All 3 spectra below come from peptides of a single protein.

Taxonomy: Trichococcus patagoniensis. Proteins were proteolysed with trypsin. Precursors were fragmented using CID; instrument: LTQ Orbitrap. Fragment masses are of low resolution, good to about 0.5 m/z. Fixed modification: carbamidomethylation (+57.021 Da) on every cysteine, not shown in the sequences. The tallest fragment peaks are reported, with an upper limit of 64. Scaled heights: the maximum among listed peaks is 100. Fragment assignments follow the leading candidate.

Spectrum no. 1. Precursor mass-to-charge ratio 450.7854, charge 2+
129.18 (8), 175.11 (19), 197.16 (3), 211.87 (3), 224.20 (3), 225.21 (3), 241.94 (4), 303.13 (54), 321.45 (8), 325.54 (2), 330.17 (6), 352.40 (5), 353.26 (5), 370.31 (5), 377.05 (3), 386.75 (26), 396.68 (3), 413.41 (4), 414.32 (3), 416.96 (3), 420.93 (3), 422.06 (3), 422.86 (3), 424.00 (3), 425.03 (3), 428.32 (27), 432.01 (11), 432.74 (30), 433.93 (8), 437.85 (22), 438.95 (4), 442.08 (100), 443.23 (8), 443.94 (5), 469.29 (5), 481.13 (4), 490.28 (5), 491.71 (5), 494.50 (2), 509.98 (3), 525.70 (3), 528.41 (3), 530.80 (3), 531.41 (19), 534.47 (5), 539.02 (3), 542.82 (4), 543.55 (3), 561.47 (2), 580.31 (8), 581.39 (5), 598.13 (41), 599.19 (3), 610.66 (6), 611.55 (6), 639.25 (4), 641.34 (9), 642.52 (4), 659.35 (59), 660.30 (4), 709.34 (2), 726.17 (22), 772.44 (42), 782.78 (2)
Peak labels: 175.11 y1; 303.13 y2; 432.01 y3; 531.41 y4; 659.35 y5; 772.44 y6; 386.75 y6 2+; 370.31 b3; 469.29 b4; 598.13 b5; 641.34 y5-H2O; 321.45 y5-H2O 2+; 224.20 b2-H2O; 580.31 b5-H2O; 709.34 b6-NH3; 442.08 parent-H2O 2+; 599.19 b5 isotope; 642.52 y5-H2O isotope; 660.30 y5 isotope
Call: KLQVEKR
Est. probability: 0.99
Also possible: none close

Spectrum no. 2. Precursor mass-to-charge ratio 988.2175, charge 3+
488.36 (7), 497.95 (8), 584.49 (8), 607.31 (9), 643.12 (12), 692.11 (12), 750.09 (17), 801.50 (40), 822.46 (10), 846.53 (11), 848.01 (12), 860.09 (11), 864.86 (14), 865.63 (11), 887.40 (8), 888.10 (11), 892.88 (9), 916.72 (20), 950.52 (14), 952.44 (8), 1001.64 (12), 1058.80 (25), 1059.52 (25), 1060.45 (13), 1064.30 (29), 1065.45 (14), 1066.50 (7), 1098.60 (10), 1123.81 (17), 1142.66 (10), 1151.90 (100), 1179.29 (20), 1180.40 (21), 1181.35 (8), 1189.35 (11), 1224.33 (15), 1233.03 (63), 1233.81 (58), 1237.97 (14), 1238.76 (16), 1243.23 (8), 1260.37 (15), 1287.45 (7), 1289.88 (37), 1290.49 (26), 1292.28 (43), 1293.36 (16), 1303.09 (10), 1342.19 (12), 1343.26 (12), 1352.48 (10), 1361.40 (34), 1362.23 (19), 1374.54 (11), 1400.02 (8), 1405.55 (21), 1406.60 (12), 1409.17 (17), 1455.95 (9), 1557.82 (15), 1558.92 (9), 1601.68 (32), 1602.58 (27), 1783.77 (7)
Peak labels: 750.09 y6; 1064.30 y9; 1179.29 y10; 1292.28 y11; 1405.55 y12; 1601.68 y14; 801.50 y14 2+; 887.40 y16 2+; 1001.64 y18 2+; 1058.80 y19 2+; 1151.90 y21 2+; 1233.03 y22 2+; 822.46 y22 3+; 1289.88 y23 2+; 860.09 y23 3+; 1374.54 y25 2+; 916.72 y25 3+; 497.95 b5; 1189.35 b11; 1260.37 b12; 1361.40 b13; 1783.77 b17; 1180.40 b22 2+; 1237.97 b23 2+; 1352.48 b25 2+; 643.12 b6-H2O; 892.88 b17 2+ or y24 3+; 950.52 y26 3+ or b18 2+; 1065.45 y9 isotope; 1293.36 y11 isotope; 1362.23 b13 isotope; 1406.60 y12 isotope; 1602.58 y14 isotope
Call: LTAVIYGKDVEATPVLLDAKDFDEVLK
Est. probability: 0.99
Also possible: none close

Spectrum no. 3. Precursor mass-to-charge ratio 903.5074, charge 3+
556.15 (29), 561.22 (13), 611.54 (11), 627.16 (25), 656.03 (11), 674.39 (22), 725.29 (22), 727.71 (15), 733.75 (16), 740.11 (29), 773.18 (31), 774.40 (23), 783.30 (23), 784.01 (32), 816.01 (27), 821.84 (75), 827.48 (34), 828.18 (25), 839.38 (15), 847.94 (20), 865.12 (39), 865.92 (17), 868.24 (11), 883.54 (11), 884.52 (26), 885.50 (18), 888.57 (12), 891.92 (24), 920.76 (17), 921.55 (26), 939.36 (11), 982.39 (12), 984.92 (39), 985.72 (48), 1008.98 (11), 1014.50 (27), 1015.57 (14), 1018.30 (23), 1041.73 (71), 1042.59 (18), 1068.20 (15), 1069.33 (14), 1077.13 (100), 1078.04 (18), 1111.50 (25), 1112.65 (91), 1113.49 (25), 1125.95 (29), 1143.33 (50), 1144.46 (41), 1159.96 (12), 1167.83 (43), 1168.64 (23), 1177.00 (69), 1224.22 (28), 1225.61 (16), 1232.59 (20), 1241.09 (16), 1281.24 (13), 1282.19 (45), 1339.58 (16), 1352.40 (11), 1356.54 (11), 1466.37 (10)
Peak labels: 561.22 y5; 674.39 y6; 773.18 y7; 1014.50 y9; 1143.33 y10; 1356.54 y12; 920.76 y16 2+; 984.92 y17 2+; 1041.73 y18 2+; 1077.13 y19 2+; 1112.65 y20 2+; 1177.00 y21 2+; 827.48 y22 3+; 865.12 y23 3+; 627.16 b6; 740.11 b7; 868.24 b8; 982.39 b9; 1111.50 b10; 1352.40 b12; 1466.37 b13; 783.30 b14 2+; 847.94 b15 2+; 1018.30 b18 2+; 1282.19 b23 2+; 1225.61 y11-NH3; 1008.98 b18-H2O 2+; 556.15 b5 or b10 2+; 733.75 b13 2+ or y13-H2O 2+; 1015.57 y9 isotope; 1144.46 y10 isotope
Call: DIQQAALKNEIQNVELQVITKGQK
Est. probability: 0.99
Also possible: none close

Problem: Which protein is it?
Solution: Large ribosomal subunit protein bL25 (rplY, A0A2T5IE17).

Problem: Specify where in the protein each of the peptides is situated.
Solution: KLQVEKR (2-8), LTAVIYGKDVEATPVLLDAKDFDEVLK (25-51), DIQQAALKNEIQNVELQVITKGQK (75-98).

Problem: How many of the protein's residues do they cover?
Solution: 29% of the sequence (58 out of 198 residues).